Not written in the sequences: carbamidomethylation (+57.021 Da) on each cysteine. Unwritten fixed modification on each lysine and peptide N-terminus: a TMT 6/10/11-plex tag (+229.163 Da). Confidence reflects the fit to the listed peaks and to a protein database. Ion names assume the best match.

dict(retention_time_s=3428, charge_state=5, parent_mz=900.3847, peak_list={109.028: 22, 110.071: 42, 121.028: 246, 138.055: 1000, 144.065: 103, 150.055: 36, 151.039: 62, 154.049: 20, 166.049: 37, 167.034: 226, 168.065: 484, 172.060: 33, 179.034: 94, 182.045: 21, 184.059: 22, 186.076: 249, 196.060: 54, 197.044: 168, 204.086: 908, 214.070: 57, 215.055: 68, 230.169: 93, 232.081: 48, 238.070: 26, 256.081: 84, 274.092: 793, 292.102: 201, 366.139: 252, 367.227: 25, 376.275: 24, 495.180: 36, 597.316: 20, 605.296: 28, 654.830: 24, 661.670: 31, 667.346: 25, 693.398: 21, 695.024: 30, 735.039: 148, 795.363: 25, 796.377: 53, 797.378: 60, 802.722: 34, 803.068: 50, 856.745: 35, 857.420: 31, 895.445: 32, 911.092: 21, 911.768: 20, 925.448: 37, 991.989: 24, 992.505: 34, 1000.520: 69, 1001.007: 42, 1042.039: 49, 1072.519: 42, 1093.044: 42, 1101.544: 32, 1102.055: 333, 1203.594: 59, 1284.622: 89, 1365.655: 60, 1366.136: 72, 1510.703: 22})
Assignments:
y1 376.275
b1 367.227
b3 597.316
b6 925.448
b7 1072.519
b8^2 605.296
b9^2 654.830
b11 1510.703
HexNAc fragment 138.055
HexNAc fragment 144.065
HexNAc-2H2O 168.065
HexNAc-H2O 186.076
HexNAc 204.086
NeuAc-H2O 274.092
NeuAc 292.102
HexHexNAc 366.139
Y0^3 667.346
Y1^3 735.039
Y2^3 802.722
Y3^3 856.745
Y0^2 1000.520
Y1^2 1102.055
Y2^2 1203.594
Y3^2 1284.622
Y4^2 1365.655
imm. H 110.071
whole tag 230.169
Candidate: HTEQAEFHVSDN[+2495.8679]K isolated at M+2 - good
Molecular formula: C176[13C]8H289N29[15N]2O97
Bond coverage: 8 of 12
Measured neutral mass: 4496.887 Da (M+2 peak)

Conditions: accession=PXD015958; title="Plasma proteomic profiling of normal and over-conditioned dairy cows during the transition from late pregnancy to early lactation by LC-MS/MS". Sample: Bos taurus. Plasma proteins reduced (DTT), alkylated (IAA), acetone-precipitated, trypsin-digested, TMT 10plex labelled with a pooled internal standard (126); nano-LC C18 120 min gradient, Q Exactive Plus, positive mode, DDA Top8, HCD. Conditions of this sample: strain: Holstein; material: blood plasma. The peptides come from proteins digested with trypsin. The peptides were measured on Q Exactive Plus.